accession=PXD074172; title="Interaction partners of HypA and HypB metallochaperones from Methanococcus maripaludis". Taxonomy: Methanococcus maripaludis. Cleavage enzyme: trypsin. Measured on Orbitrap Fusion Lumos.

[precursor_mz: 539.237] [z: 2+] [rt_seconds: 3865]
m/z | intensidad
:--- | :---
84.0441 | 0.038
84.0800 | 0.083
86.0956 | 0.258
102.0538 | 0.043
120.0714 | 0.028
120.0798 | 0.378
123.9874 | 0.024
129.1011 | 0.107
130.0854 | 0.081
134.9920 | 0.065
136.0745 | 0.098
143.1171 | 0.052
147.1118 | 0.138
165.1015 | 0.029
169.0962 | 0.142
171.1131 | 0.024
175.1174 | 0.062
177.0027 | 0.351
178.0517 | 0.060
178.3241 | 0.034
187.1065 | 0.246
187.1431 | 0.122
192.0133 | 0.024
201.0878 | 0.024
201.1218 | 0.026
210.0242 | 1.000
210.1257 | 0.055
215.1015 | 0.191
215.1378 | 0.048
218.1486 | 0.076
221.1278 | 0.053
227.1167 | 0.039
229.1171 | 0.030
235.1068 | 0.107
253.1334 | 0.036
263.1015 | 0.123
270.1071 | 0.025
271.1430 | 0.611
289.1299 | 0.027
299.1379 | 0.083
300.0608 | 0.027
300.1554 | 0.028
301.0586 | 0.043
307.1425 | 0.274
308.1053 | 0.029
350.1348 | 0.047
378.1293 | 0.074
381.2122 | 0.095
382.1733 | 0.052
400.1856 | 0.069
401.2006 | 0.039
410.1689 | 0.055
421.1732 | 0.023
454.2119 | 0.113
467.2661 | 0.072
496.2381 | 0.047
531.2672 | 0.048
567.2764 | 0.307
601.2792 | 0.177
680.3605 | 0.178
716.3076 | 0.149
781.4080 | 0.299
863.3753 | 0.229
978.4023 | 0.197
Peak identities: imm. K-NH3 at 84.0800, imm. F at 120.0798, y1-H2O at 129.1011, y1-NH3 at 130.0854, y1 at 147.1118, a2 at 187.1065, b2 at 215.1015, y2-H2O at 289.1299, y2 at 307.1425, int(DFD) at 378.1293, int(FDF) at 410.1689, y3 at 454.2119, y4 at 601.2792, y5 at 716.3076, y6 at 863.3753, y7 at 978.4023
Interpretation: VDFDFFC(cam)K 99%
Mods: carbamidomethylation on C7
Formula: C51H68N10O14S
Intensity explained: 33%
Bonds covered: 7 of 7
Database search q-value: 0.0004
Source protein: Replicative DNA helicase Mcm (HNP94_001405, A0A7J9PMG7)
Species: Methanococcus maripaludis
Measured neutral mass: 1076.459 Da
Order taken from the database: none